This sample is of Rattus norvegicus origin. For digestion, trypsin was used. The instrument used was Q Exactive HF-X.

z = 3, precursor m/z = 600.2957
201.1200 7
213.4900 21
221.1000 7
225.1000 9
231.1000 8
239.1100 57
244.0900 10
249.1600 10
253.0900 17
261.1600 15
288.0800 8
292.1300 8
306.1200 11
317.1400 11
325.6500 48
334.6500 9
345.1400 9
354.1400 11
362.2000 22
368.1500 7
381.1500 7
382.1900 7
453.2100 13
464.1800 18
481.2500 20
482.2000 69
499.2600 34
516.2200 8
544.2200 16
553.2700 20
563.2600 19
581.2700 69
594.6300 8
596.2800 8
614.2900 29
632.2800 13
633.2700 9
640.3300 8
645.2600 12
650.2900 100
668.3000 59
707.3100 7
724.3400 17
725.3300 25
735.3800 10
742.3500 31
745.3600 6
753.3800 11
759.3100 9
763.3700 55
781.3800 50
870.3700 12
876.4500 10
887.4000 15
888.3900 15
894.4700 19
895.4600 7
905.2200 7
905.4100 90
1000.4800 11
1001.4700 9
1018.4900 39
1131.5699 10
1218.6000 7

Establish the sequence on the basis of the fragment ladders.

The precursor's neutral mass is 1797.865 Da, given m/z 600.2957 and charge 3+.

y fragments, read from the C-terminus, starting with one water and one proton (19.018):
y2 261.1600: +242.1422 = a gap (could be E + L/I, or K + N, in either order)
y3 362.2000: +101.0400 = T
y4 499.2600: +137.0600 = H
y5 614.2900: +115.0300 = D
y6 742.3500: +128.0600 = Q
y7 905.4100: +163.0600 = Y
y8 1018.4900: +113.0800 = L/I
y9 1131.5699: +113.0799 = L/I
y10 1218.6000: +87.0301 = S
Subtract the last y ion from the whole peptide (MH+): 580.27 = residues not identified by this step

b ions read from the N-terminal end; the starting point is a proton (1.007):
b2 239.1100: +238.1027 = a gap (could be H + T, in either order)
b3 368.1500: +129.0400 = E
b4 482.2000: +114.0500 = N
b5 581.2700: +99.0700 = V
b6 668.3000: +87.0300 = S
b7 781.3800: +113.0800 = L/I
b8 894.4700: +113.0900 = L/I

From these steps alone: <gap 238.1027>ENVSLLYQDHT<gap 242.1422>. Leu and Ile weigh the same, so both are written L.

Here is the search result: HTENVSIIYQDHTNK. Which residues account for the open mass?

- HT: calculated 238.107, observed 238.1027
- NK: calculated 242.138, observed 242.1422
Total: 1797.865 Da calculated, 1797.865 Da from the precursor.

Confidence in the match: 99%
Peak labels: y2 +NK = 261.1600, y3 +T = 362.2000, y4 +H = 499.2600, y5 +D = 614.2900, y6 +Q = 742.3500, y7 +Y = 905.4100, y7^2 = 453.2100, y8 +I = 1018.4900, y9 +I = 1131.5699, y10 +S = 1218.6000, b2 +HT = 239.1100, b3 +E = 368.1500, b4 +N = 482.2000, b5 +V = 581.2700, b6 +S = 668.3000, b6^2 = 334.6500, b7 +I = 781.3800, b8 +I = 894.4700, y4-18 = 481.2500, y5-18 = 596.2800, y6-18 = 724.3400, y6-17 = 725.3300, y7-18 = 887.4000, y7-17 = 888.3900, y8-18 = 1000.4800, y8-17 = 1001.4700, b2-18 = 221.1000, b4-18 = 464.1800, b5-18 = 563.2600, b6-18 = 650.2900, b6-18^2 = 325.6500, b7-18 = 763.3700, b7-18^2 = 382.1900, b8-18 = 876.4500, a5 = 553.2700, p-17^3 = 594.6300, int(EN) = 244.0900, int(DH) = 253.0900, int(YQ) = 292.1300, int(TEN) = 345.1400, int(DHT) = 354.1400, int(QDH) = 381.1500